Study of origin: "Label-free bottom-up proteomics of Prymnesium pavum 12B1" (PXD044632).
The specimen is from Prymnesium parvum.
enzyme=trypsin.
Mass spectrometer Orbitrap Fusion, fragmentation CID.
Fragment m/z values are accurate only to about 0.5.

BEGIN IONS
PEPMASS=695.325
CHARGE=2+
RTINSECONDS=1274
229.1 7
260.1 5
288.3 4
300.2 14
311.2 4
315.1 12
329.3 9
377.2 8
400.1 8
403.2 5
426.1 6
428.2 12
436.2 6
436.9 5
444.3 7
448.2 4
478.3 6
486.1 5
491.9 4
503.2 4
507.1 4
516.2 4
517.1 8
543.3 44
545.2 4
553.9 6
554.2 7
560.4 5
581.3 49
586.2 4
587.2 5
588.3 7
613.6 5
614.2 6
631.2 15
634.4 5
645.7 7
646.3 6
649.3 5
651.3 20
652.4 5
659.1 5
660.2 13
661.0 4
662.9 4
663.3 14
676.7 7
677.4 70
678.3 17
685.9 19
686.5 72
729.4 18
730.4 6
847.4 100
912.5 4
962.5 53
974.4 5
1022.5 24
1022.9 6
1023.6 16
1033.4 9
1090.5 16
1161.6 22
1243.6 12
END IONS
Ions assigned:
377.2 y3+ +TEK
478.3 y4+ +T
663.3 y6+ +NA
847.4 y8+ +PS
962.5 y9+ +D
1033.4 y10+ +A
517.1 y10++
1090.5 y11+ +G
1161.6 y12+ +A
581.3 y12++
229.1 b2+ +VE
300.2 b3+ +A
428.2 b5+ +GA
543.3 b6+ +D
912.5 b10+
1243.6 b13+ +TTE
329.3 a4+
686.5 precursor-H2O++
Top candidate: VEAGADPSNATTEK - secure, 99%
Elemental formula: C56H92N16O25; Backbone bonds with an ion: 9 of 13; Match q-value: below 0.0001; Precursor neutral mass: 1388.635 Da